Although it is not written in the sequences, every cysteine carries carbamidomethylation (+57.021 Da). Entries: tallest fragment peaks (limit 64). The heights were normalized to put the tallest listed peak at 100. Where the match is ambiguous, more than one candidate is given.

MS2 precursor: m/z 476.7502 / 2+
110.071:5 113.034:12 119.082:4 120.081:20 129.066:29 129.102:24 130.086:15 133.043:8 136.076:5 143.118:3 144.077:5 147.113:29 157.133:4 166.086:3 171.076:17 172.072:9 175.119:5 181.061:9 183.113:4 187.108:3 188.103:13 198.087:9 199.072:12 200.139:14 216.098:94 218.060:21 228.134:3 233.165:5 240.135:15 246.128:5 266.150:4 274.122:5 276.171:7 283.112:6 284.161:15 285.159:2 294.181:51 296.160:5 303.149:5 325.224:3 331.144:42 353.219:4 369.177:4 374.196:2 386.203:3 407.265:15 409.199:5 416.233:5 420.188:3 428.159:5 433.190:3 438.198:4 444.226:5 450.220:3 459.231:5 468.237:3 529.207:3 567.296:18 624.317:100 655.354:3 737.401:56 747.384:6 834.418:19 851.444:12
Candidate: TNIGCIFK
Reliability: 99%
Could also be: none in contention
PTMs: only the fixed ones; Molecular formula: C42H69N11O12S; Bonds covered: 7 of 7; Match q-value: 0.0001; Protein match: Saccharopine dehydrogenase family protein (GQ588_12555, A0A857DLX2); Species: Dehalobacter restrictus; Observed mass: 951.486 Da; Stretches of unproven order: none
Peak annotations: 120.08 (immonium F); 129.10 (y1-18); 130.09 (y1-17); 133.04 (immonium C(cam)); 147.11 (y1); 188.10 (a2); 198.09 (b2-18); 199.07 (b2-17); 200.14 (int NI-28); 216.10 (b2); 218.06 (int GC); 228.13 (int NI); 246.13 (int CI-28); 274.12 (int CI); 276.17 (y2-18); 294.18 (y2); 331.14 (int IGC); 369.18 (b4-17); 386.20 (b4); 407.27 (y3); 444.23 (int IGCI); 468.24 (prec-17(2+)); 529.21 (b5-17); 567.30 (y4); 624.32 (y5); 737.40 (y6); 834.42 (y7-17); 851.44 (y7)

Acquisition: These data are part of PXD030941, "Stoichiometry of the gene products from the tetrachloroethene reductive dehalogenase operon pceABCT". Organism: Dehalobacter restrictus. The proteins had been digested by trypsin. Spectra were acquired by HCD fragmentation; the instrument was Orbitrap Exploris 480.